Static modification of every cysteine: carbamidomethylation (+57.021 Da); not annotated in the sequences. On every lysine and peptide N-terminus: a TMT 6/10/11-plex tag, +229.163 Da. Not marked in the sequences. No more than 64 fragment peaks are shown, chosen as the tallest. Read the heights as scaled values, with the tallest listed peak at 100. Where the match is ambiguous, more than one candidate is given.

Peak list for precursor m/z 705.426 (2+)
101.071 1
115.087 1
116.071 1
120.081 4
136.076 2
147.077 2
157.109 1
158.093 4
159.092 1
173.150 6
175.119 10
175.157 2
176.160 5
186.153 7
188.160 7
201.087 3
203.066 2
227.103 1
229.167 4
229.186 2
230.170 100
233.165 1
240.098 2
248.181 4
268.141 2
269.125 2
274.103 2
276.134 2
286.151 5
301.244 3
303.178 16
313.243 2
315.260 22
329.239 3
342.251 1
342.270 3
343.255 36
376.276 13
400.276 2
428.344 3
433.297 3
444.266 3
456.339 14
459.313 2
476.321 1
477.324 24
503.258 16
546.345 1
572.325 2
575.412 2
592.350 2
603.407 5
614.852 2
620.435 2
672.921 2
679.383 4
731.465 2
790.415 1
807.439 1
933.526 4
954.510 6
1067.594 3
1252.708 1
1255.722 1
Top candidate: IIFQSDTK
Chance of being right: 0.99
Could also be: none
Elemental formula: C59[13C]8H110N12[15N]2O18; Calculated monoisotopic mass: 1408.8332 Da; Matched intensity: 63%; Backbone bonds with an ion: 7 of 7; From protein: Acetyl-CoA carboxylase (EHUX00137_LOCUS42096, A0A7S3X210); Location: 512-519; Measured neutral mass: 1408.837 Da; Stretches of unproven order: none
Explained peaks: 101.071 is immonium Q, 120.081 is immonium F, 230.170 is cleaved tag, 315.260 is a1, 343.255 is b1, 376.276 is y1, 428.344 is a2, 456.339 is b2, 459.313 is y2-H2O, 477.324 is y2, 575.412 is a3, 592.350 is y3, 603.407 is b3, 679.383 is y4, 731.465 is b4, 790.415 is y5-NH3, 807.439 is y5, 933.526 is b6, 954.510 is y6, 1067.594 is y7

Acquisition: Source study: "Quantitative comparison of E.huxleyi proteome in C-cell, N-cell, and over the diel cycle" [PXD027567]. The sample derives from Emiliania huxleyi. For digestion, trypsin was used. The measurements used Q Exactive HF as the mass spectrometer and HCD for fragmentation.